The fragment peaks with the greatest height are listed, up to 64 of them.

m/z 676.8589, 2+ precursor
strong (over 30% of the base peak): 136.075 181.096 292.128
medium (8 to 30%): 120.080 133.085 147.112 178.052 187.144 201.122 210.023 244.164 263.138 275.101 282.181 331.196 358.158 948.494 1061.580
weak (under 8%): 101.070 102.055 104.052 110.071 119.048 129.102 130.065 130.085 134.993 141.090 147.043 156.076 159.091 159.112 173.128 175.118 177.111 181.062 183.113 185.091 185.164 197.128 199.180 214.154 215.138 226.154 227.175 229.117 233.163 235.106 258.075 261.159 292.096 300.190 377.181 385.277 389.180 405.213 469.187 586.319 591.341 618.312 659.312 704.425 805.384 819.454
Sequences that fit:
#1 YQIEDIFLSPK (high)
Calculated mass: 1351.7024 Da
Explained intensity: 58%
Bonds covered: 8 of 10
From protein: Testisin (Prss21, Q9JHJ7)
Location: 129-139
Organism: Mus musculus
Neutral mass: 1351.703 Da
Ions assigned:
147.112	y1
244.164	y2
331.196	y3
591.341	y5
704.425	y6
819.454	y7
948.494	y8
1061.580	y9
292.128	b2
405.213	b3
129.102	y1-H2O
130.085	y1-NH3
226.154	y2-H2O
586.319	y10-H2O²⁺
275.101	b2-NH3
173.128	int(LS-CO)
183.113	int(LS-H2O)
185.091	int(SP)
201.122	int(LS)
229.117	int(DI)
233.163	int(IF-CO)
261.159	int(IF)
358.158	int(IED)
101.070	imm. Q
102.055	imm. E
120.080	imm. F
136.075	imm. Y

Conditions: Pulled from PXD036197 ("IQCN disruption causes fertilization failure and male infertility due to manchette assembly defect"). Derived from Mus musculus. Conditions of this sample: strain: C57BL/6J; material: testis; time: 8 weeks of age; extract: calmodulin immunoprecipitation eluate. Protease: trypsin. Source instrument: Q Exactive HF. Fragment peaks have been charge-reduced to 1+ wherever their charge could be determined.